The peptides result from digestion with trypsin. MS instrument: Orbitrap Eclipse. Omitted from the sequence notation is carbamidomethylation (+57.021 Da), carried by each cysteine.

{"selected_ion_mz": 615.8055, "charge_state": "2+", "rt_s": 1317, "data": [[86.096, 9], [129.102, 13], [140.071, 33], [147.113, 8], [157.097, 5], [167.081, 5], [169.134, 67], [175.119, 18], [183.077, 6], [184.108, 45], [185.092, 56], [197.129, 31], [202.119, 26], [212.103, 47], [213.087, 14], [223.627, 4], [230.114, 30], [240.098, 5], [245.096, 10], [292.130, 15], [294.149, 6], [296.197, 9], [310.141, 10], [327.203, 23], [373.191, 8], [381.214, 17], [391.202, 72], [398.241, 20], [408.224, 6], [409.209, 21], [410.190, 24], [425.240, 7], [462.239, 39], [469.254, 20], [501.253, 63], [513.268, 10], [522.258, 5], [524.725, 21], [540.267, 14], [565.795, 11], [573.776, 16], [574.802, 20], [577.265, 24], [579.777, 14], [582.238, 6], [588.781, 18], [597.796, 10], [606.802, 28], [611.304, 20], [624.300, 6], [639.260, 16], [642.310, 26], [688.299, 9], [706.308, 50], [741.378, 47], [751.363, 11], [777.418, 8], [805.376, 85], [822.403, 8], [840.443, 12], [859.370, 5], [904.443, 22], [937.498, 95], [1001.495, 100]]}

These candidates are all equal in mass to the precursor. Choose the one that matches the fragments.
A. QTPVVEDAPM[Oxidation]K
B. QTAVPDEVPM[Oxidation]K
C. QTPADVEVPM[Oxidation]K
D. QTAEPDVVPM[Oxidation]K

A, i.e. QTPVVEDAPM[Oxidation]K.

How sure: 99%
Fragment assignments: {"y1 +K": 147.113, "y2 +M[Oxidation]": 294.149, "y3 +P": 391.202, "y4 +A": 462.239, "y5 +D": 577.265, "y6 +E": 706.308, "y7 +V": 805.376, "y8 +V": 904.443, "y9 +P": 1001.495, "y9 2+": 501.253, "b2 +QT": 230.114, "y1-H2O": 129.102, "y3-CH4SO": 327.203, "y3-H2O": 373.191, "y4-CH4SO": 398.241, "y5-CH4SO": 513.268, "y6-CH4SO": 642.310, "y6-H2O": 688.299, "y7-CH4SO": 741.378, "y8-CH4SO": 840.443, "y9-CH4SO": 937.498, "y9-CH4SO 2+": 469.254, "b2-H2O": 212.103, "b2-NH3": 213.087, "b3-NH3": 310.141, "b4-H2O": 408.224, "b4-NH3": 409.209, "b7-H2O": 751.363, "b8-H2O": 822.403, "a2": 202.119, "prec-H2O 2+": 606.802, "internal PV-CO": 169.134, "internal PV": 197.129, "internal PM[Oxidation]": 245.096, "internal PVV": 296.197, "internal PVVE": 425.240, "internal PVVED": 540.267, "internal PVVEDA": 611.304}